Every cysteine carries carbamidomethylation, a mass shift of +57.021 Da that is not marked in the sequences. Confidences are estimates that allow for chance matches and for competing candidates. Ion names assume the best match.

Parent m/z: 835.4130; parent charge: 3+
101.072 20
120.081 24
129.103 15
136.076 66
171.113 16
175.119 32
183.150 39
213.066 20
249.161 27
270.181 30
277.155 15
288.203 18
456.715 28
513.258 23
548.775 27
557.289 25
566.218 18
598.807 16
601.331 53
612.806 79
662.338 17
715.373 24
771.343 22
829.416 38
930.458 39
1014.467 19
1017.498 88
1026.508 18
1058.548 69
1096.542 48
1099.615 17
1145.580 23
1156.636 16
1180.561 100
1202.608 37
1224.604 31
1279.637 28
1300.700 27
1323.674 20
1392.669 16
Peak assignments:
101.072  imm. Q
136.076  imm. Y
175.119  y1
183.150  a2
270.181  a3
288.203  y2
456.715  b8^2
513.258  b9^2
548.775  b10^2
601.331  y5
612.806  b11^2
662.338  b12^2
715.373  y6
829.416  y7
930.458  y8
1017.498  y9
1096.542  b10
1180.561  y10
1224.604  b11
1279.637  y11
1323.674  b12
Possible peptides:
* PLSNAYHELAQVYSTNNPSELR with an M+1 precursor	fairly confident
Modifications: none
Calculated mass: 2502.2139 Da
Matched intensity: 66%
Bonds covered: 12 of 21
Protein match: COP9 signalosome complex subunit 3 (COPS3, Q9UNS2)
Organism: Homo sapiens
Measured neutral mass: 2503.217 Da (M+1 peak)

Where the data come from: Derived from Homo sapiens. Sample details: material: stimulated saliva; extract: LysC and trypsin digest; method: nano-LC C18 reversed phase, Q Exactive HF, top12 DDA HCD. Protein digestion was performed with trypsin. Note that fragmentation was by HCD.